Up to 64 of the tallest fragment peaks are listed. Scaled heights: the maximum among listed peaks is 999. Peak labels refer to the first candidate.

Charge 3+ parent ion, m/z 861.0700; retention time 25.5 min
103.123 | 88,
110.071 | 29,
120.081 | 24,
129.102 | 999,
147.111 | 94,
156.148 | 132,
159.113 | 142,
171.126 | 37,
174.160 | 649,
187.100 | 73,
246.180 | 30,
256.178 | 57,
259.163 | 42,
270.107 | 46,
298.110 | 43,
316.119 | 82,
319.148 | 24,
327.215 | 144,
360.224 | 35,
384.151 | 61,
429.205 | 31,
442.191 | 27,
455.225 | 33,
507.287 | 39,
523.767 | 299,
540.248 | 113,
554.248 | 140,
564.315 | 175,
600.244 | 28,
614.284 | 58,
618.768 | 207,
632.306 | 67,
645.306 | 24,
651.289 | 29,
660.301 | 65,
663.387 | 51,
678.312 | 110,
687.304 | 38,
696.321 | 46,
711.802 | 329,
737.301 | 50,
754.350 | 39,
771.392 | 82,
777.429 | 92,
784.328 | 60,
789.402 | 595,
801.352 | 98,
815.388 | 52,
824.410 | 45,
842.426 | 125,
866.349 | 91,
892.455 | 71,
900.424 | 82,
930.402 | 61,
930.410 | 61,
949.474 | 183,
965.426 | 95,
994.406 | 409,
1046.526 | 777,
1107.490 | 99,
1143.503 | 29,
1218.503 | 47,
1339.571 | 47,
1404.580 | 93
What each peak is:
| m/z | ion |
|---|---|
| 110.071 | immonium H |
| 120.081 | immonium F |
| 129.102 | y1-H2O |
| 147.111 | y1 |
| 159.113 | a2 |
| 246.180 | y2 |
| 270.107 | internal PGD |
| 360.224 | y3 |
| 384.151 | internal PGDN |
| 507.287 | y4 |
| 523.767 | y10++ |
| 554.248 | b9++ |
| 564.315 | y5 |
| 600.244 | b5 |
| 618.768 | b10++ |
| 663.387 | y6 |
| 711.802 | b12++ |
| 737.301 | b6 |
| 777.429 | y7 |
| 866.349 | b7 |
| 892.455 | y8 |
| 930.410 | b8-CH4SO |
| 949.474 | y9 |
| 994.406 | b8 |
| 1046.526 | y10 |
| 1107.490 | b9 |
| 1404.580 | b12-H2O |
Proposed peptides:
- SVEM(+15.99)HHEQLEEGLPGDNVGFNVK	very strong, 99%
PTMs: oxidation on M4 | Calculated mass: 2580.1915 Da | Precursor error: -1.3 ppm | Share of listed intensity explained: 57% | Bond coverage: 17 of 22 | Neutral mass: 2580.188 Da

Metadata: The peptides come from proteins digested with trypsin.